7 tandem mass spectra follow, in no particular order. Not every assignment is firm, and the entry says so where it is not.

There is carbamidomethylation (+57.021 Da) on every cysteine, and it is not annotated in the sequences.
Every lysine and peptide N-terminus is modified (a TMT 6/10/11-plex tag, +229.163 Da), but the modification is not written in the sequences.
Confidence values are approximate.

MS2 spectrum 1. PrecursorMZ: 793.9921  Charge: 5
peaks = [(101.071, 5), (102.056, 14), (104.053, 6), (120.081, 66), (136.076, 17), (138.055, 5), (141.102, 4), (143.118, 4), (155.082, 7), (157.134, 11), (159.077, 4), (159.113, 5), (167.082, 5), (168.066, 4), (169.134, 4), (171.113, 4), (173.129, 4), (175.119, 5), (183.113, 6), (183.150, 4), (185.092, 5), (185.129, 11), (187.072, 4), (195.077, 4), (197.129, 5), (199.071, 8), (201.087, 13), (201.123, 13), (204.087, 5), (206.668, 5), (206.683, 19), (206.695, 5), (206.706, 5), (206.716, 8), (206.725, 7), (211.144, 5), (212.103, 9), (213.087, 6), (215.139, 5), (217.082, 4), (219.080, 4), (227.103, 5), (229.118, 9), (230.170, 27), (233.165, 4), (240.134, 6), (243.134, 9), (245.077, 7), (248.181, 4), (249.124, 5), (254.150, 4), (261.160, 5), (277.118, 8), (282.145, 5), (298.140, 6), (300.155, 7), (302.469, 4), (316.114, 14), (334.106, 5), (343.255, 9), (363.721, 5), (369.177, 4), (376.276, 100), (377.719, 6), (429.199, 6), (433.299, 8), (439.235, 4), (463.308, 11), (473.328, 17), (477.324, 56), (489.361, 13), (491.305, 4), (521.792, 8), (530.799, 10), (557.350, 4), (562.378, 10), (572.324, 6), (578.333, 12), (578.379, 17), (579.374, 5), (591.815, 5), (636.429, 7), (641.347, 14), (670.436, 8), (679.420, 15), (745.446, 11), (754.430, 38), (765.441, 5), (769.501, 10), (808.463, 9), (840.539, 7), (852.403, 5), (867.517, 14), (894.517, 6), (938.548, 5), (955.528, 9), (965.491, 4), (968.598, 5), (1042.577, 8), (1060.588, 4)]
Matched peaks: -
Interpretation: no peptide assigned
Precursor neutral mass: 3964.924 Da

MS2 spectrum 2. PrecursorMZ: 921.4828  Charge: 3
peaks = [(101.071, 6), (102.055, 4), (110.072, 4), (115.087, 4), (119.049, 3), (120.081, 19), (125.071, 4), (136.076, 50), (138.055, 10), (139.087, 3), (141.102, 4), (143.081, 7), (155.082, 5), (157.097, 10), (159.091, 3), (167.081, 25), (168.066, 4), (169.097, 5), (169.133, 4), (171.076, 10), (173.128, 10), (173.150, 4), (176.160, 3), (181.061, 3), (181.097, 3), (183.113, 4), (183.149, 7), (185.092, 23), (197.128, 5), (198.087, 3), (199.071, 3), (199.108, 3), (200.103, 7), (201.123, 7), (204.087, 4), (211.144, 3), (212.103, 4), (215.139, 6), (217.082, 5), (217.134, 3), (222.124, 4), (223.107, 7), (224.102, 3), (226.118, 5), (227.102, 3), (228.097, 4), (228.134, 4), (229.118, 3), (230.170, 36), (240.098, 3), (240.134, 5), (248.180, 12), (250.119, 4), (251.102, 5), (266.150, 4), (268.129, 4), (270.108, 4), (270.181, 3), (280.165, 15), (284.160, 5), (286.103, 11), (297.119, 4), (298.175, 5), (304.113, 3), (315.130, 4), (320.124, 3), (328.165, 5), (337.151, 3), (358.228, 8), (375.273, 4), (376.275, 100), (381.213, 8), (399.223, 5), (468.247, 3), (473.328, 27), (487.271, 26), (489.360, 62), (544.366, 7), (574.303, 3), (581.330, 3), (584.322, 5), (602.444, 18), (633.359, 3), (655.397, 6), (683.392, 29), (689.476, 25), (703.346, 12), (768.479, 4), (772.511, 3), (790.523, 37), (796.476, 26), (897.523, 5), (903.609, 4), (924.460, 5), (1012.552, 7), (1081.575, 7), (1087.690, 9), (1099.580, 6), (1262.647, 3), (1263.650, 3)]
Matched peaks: -
Interpretation: no confident match
Precursor neutral mass: 2761.427 Da

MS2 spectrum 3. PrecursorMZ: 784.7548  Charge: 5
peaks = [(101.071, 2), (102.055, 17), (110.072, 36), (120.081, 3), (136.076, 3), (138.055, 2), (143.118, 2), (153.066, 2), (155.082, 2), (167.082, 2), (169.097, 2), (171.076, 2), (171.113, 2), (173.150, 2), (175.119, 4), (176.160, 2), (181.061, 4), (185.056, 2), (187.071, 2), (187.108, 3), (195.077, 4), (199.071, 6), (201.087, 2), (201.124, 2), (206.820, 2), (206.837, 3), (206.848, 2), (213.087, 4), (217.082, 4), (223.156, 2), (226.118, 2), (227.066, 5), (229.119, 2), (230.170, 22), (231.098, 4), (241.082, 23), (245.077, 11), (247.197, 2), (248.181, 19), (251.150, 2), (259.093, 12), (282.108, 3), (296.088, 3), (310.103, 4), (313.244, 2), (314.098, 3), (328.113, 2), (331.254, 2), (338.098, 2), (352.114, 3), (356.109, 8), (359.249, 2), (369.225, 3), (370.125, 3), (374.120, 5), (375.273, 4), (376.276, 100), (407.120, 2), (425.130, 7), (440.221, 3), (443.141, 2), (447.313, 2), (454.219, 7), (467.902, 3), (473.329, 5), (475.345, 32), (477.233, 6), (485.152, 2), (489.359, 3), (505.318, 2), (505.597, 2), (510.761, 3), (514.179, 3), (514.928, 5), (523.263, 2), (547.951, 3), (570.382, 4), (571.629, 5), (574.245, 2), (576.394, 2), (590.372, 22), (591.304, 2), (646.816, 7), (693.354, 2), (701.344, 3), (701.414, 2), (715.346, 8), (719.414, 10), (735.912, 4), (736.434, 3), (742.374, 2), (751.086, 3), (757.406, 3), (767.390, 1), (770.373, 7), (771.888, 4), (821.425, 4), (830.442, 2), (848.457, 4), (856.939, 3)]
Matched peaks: -
Interpretation: unassigned
Precursor neutral mass: 3918.738 Da

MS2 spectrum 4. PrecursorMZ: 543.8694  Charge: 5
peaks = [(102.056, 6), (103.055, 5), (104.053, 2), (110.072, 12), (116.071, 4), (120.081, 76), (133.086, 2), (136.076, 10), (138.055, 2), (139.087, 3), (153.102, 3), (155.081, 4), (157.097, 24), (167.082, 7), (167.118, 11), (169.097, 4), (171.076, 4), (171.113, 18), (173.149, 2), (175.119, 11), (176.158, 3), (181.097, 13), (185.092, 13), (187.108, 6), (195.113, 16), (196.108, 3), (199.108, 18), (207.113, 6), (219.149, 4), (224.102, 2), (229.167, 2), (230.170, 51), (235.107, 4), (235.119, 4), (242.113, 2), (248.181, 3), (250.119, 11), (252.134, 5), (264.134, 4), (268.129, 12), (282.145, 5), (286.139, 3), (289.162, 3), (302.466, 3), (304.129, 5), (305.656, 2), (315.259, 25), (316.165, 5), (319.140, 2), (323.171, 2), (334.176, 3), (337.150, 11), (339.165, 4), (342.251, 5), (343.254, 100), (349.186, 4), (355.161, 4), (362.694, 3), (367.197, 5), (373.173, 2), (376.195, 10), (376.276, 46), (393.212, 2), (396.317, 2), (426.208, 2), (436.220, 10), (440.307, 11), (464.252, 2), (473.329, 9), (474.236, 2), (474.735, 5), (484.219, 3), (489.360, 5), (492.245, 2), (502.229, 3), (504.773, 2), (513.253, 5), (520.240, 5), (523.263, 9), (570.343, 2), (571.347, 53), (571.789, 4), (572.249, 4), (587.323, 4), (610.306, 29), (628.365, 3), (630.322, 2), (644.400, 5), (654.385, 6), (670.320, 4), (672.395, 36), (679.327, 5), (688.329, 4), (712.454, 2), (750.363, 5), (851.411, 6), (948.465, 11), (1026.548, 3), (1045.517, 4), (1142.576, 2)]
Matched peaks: -
Interpretation: unknown
Precursor neutral mass: 2714.311 Da

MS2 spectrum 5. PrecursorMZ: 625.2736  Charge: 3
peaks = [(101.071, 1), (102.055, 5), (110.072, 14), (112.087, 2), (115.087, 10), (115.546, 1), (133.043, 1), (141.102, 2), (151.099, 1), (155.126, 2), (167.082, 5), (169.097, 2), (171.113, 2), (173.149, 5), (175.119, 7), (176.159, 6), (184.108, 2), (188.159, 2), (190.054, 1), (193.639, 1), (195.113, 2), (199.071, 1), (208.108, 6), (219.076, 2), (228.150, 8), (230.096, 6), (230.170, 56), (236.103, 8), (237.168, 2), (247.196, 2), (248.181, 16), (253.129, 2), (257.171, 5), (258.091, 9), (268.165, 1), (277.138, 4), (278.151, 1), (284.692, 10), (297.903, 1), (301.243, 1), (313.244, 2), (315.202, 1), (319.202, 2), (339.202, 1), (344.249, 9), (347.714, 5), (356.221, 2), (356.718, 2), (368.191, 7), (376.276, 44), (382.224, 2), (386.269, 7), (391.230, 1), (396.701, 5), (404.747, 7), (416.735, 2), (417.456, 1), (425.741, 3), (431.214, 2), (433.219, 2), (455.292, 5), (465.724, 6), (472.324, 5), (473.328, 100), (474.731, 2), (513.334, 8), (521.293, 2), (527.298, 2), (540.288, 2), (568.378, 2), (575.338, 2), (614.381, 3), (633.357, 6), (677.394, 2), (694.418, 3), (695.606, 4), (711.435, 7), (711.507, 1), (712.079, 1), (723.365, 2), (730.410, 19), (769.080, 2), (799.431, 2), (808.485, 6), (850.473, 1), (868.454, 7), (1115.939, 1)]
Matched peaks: 376.276 = y(1), 473.328 = y(2), 237.168 = y(2)++, 633.357 = y(3), 730.410 = y(4), 386.269 = b(1), 193.639 = b(1)++, 277.138 = b(2)++, 799.431 = y(5)-H3PO4, 455.292 = b(2)-H3PO4, 228.150 = b(2)-H3PO4++, 568.378 = b(3)-H3PO4, 284.692 = b(3)-H3PO4++, 368.191 = b(4)-H3PO4++, 396.701 = b(5)-H3PO4++, 230.096 = internal-PC-CO, 258.091 = internal-PC, 112.087 = Imm-R-NH3, 133.043 = Imm-C(cam), 230.170 = intact tag
Interpretation: RS[Phospho]LS[Phospho]GSS[Phospho]PCPK [leaning, 75%]; RS[Phospho]LS[Phospho]GS[Phospho]SPCPK [doubtful, 15%]; RS[Phospho]LSGS[Phospho]S[Phospho]PCPK [doubtful, 5%]
Precursor neutral mass: 1872.799 Da

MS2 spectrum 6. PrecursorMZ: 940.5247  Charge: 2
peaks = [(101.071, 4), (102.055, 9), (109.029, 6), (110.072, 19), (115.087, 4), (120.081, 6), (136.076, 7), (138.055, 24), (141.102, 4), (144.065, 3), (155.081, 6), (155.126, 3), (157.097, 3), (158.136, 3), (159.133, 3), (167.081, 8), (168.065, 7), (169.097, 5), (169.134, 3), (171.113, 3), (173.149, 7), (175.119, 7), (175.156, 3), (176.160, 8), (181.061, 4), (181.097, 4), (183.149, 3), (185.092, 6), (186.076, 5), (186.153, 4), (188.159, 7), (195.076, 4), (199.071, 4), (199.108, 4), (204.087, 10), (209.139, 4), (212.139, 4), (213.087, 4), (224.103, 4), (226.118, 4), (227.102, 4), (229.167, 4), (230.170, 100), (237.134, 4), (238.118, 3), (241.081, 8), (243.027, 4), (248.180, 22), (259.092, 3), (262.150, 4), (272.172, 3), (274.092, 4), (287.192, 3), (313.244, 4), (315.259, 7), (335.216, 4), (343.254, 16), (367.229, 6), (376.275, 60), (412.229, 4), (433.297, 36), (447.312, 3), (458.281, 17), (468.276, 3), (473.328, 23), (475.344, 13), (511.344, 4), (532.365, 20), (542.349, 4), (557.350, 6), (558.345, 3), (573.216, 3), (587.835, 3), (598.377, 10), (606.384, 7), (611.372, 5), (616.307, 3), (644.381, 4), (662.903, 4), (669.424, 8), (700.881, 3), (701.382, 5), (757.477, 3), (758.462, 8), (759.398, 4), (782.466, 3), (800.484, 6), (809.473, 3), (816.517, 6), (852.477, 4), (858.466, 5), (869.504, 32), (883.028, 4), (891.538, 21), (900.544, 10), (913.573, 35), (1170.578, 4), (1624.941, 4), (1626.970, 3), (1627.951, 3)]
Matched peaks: 376.275 = y(1), 475.344 = y(2), 606.384 = y(3), 816.517 = y(5), 913.573 = y(6), 343.254 = b(1), 458.281 = b(2), 557.350 = b(3), 644.381 = b(4), 800.484 = b(5), 662.903 = y(10)-H3PO4++, 782.466 = b(5)-H2O, 869.504 = b(6)-H3PO4, 315.259 = a(1), 891.538 = precursor-H3PO4++, 230.170 = intact tag, 558.345 = b(3) 13C
Interpretation: LDVSRS[Phospho]PPLMVK [confident, 99%]
Chemical formula: C75[13C]8H145N18[15N]2O24PS | Precursor neutral mass: 1879.035 Da | Stretches of unproven order: P8-L9

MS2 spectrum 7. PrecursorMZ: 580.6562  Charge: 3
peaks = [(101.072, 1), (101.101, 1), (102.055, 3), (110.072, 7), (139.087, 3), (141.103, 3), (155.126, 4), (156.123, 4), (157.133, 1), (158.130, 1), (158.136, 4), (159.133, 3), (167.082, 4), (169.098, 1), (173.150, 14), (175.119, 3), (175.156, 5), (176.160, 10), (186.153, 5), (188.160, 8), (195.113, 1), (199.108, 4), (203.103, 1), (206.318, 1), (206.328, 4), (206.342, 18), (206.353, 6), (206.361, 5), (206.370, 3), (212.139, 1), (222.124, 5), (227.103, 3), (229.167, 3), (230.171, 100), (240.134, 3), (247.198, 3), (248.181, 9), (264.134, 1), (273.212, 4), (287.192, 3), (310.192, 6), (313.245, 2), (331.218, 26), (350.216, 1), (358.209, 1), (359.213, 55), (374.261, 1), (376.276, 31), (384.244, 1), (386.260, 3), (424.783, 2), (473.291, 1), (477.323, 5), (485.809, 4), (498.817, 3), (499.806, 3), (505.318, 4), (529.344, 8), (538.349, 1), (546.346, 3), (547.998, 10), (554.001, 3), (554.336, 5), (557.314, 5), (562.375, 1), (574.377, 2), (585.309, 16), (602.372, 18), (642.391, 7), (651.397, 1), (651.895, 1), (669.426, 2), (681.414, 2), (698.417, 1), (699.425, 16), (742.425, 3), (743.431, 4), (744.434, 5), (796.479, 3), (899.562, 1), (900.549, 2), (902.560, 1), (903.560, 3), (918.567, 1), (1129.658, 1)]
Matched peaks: 376.276 = y(1), 477.323 = y(2), 359.213 = b(1), 585.309 = b(3), 546.346 = y(3)-H3PO4, 529.344 = y(6)-H3PO4++, 642.391 = y(8)-H3PO4++, 331.218 = a(1), 557.314 = a(3), 547.998 = precursor-H3PO4+++, 681.414 = internal-PEPK, 102.055 = Imm-E, 230.171 = intact tag
Interpretation: EPEPKGS[Phospho]TK [fairly confident, 95%]
Chemical formula: C65[13C]12H130N14[15N]3O25P | Precursor neutral mass: 1738.947 Da | Stretches of unproven order: P2-E3, P4-S7

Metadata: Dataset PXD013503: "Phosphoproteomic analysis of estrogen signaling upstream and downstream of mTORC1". Material from Homo sapiens was analysed. Measurements were performed with Q Exactive as the instrument.